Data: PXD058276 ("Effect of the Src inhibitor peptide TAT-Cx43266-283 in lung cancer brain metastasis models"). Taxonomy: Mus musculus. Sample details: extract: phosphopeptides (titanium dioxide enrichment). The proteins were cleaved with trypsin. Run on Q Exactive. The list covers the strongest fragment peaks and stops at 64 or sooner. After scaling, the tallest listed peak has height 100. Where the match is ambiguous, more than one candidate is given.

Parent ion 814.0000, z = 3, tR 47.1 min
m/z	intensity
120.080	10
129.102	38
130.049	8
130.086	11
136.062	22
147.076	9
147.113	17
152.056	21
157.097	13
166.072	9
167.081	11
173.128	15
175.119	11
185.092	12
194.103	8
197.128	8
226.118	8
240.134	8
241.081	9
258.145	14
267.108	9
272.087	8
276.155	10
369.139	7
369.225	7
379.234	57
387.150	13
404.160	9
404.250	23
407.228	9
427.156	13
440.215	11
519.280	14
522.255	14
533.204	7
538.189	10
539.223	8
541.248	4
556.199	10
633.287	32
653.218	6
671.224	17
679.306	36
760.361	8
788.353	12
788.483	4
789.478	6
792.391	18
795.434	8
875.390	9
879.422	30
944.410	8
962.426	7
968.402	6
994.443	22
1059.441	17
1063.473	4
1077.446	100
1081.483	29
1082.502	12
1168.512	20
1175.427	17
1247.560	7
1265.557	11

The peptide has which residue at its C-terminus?
That is lysine (K).

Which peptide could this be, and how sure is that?
(-17.03)-QLS(+79.97)LDEHSSDPSSDSLC(+57.02)DKEK - good

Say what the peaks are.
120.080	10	unassigned
129.102	38	y1-H2O
130.049	8	unassigned
130.086	11	y1-NH3
136.062	22	unassigned
147.076	9	unassigned
147.113	17	y1
152.056	21	unassigned
157.097	13	internal-PS-CO
166.072	9	unassigned
167.081	11	internal-PS-H2O
173.128	15	unassigned
175.119	11	unassigned
185.092	12	internal-PS
194.103	8	unassigned
197.128	8	a2
226.118	8	unassigned
240.134	8	unassigned
241.081	9	unassigned
258.145	14	y2-H2O
267.108	9	internal-EH
272.087	8	unassigned
276.155	10	y2
369.139	7	unassigned
369.225	7	unassigned
379.234	57	unassigned
387.150	13	internal-SSDP
404.160	9	internal-C(+57.02)DK
404.250	23	y3
407.228	9	b4-H3PO4
427.156	13	internal-HSSD
440.215	11	y7++
519.280	14	y4
522.255	14	b5-H3PO4
533.204	7	internal-C(+57.02)DKE
538.189	10	unassigned
539.223	8	b10-H3PO4++
541.248	4	y9++
556.199	10	unassigned
633.287	32	y11++
653.218	6	unassigned
671.224	17	unassigned
679.306	36	y5
760.361	8	unassigned
788.353	12	b7-H3PO4
788.483	4	unassigned
789.478	6	unassigned
792.391	18	y6
795.434	8	unassigned
875.390	9	b8-H3PO4
879.422	30	y7
944.410	8	unassigned
962.426	7	b9-H3PO4
968.402	6	y17++
994.443	22	y8
1059.441	17	y19-H3PO4++
1063.473	4	y9-H2O
1077.446	100	b10-H3PO4
1081.483	29	y9
1082.502	12	unassigned
1168.512	20	y10
1175.427	17	b10
1247.560	7	y11-H2O
1265.557	11	y11